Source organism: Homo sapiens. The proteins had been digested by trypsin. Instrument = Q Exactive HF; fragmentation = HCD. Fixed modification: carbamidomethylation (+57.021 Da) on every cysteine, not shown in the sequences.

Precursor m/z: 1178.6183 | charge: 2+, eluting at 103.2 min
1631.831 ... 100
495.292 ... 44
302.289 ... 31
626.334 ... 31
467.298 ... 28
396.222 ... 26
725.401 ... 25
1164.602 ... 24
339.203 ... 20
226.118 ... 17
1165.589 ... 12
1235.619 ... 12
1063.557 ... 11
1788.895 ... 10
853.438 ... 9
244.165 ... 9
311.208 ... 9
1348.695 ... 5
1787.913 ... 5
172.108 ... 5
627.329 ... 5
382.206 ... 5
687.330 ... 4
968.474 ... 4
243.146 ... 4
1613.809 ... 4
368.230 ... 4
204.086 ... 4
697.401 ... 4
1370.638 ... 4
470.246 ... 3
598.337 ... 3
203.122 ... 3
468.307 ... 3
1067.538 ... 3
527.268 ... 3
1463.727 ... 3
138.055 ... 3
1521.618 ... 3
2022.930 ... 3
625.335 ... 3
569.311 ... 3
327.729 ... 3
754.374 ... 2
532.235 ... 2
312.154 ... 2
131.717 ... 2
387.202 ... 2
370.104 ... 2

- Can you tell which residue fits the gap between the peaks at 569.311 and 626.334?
  The match is glycine (G): gap 57.023, residue mass 57.021.

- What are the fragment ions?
  203.12 → a2
226.12 → int PGA
244.17 → y2
312.15 → int PVD
339.20 → int PGAL
396.22 → int PGALG
495.29 → int PGALGV
569.31 → b6
598.34 → a7
625.34 → y5
626.33 → b7
687.33 → int PVDVEF
697.40 → a8
725.40 → b8
754.37 → y6
853.44 → y7
968.47 → y8
1063.56 → y21(2+)
1067.54 → y9
1164.60 → y10
1235.62 → y11
1348.70 → y12
1463.73 → y13
1613.81 → y15-H2O
1631.83 → y15
1787.91 → y17

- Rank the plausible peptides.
    MVPGALGVPADLAPVDVEFSFPK [high]

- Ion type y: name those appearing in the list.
  y2, y5, y6, y7, y8, y9, y10, y11, y12, y13, y15, y17 and y21.

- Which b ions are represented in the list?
  b6, b7 and b8.